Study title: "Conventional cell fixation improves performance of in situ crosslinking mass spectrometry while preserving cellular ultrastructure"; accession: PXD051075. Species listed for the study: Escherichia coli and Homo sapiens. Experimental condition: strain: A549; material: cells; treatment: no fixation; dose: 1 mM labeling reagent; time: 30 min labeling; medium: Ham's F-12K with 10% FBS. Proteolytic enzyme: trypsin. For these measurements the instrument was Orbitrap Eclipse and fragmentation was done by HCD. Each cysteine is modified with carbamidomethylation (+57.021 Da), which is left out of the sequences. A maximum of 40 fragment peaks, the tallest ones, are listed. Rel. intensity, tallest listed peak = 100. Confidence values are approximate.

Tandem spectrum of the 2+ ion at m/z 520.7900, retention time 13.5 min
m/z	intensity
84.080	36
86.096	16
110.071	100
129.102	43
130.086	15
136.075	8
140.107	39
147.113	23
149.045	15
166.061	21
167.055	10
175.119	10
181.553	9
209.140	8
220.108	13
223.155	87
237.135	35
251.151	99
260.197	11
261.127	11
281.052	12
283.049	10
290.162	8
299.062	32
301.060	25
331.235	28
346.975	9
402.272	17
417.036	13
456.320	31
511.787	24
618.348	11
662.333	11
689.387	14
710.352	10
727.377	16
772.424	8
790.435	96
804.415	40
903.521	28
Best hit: HLTASEAK(+56.03)K
P(correct): 90%
Modifications: propionylation on K8; Theoretical neutral mass: 1039.5662 Da; Matched intensity: 62%; Backbone bonds with an ion: 7 of 8; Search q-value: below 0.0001; Protein match: Flap endonuclease 1 (FEN1, P39748); Stretches of unproven order: S5-E6
Assigned peaks:
| m/z | ion |
|---|---|
| 110.071 | imm. H |
| 251.151 | b2 |
| 790.435 | y7 |
| 223.155 | a2 |
| 129.102 | y1-H2O |
| 84.080 | imm. K-NH3 |
| 331.235 | y2 |
| 903.521 | y8 |
| 511.787 | prec-H2O 2+ |
| 147.113 | y1 |
| 402.272 | y3 |
| 86.096 | imm. L/I |
| 130.086 | y1-NH3 |
| 689.387 | y6 |
| 618.348 | y5 |
| 710.352 | b7 |
| 772.424 | y7-H2O |